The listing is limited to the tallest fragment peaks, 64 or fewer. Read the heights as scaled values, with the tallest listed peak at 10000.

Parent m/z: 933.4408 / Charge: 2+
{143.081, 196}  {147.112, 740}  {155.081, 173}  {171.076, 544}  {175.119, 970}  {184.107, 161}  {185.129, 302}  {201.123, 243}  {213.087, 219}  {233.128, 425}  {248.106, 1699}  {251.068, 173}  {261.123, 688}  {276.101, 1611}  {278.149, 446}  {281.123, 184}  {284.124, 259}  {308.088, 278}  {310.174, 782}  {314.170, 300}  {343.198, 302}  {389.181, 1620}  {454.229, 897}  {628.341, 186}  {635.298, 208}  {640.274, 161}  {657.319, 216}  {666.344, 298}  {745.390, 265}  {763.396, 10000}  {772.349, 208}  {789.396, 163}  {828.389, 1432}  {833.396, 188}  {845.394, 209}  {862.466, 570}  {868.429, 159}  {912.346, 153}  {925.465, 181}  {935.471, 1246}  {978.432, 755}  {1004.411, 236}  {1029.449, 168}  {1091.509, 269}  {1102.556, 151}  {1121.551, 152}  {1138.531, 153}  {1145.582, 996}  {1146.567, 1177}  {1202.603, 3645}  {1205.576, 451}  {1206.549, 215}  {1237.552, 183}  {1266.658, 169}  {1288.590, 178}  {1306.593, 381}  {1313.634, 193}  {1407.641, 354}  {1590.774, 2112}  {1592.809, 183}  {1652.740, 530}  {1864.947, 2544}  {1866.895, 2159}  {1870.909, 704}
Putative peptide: [+57.0215]-M[+15.9949]APYQGPDAVPGALDYK [likely]
Explained peaks: 147.112 -> y1, 155.081 -> internal GP, 185.129 -> internal AL, 213.087 -> internal PD, 233.128 -> internal PY-CO, 248.106 -> a2, 261.123 -> internal PY, 276.101 -> b2, 284.124 -> internal PDA, 310.174 -> y2, 389.181 -> internal PYQ, 454.229 -> internal PGALD, 657.319 -> y13-NH3²⁺, 666.344 -> y6, 745.390 -> y7-H2O, 763.396 -> y7, 862.466 -> y8, 1004.411 -> b9, 1145.582 -> y11, 1202.603 -> y12, 1313.634 -> y13-NH3, 1590.774 -> y15

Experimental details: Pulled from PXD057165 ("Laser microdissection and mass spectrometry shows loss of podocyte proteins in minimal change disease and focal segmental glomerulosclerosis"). Origin (species): Homo sapiens. Experimental condition: material: kidney glomeruli (laser-microdissected, FFPE biopsy); clinical group: primary focal segmental glomerulosclerosis. Peptides were generated by digestion with trypsin. The mass spectrometer used for acquisition was Q Exactive.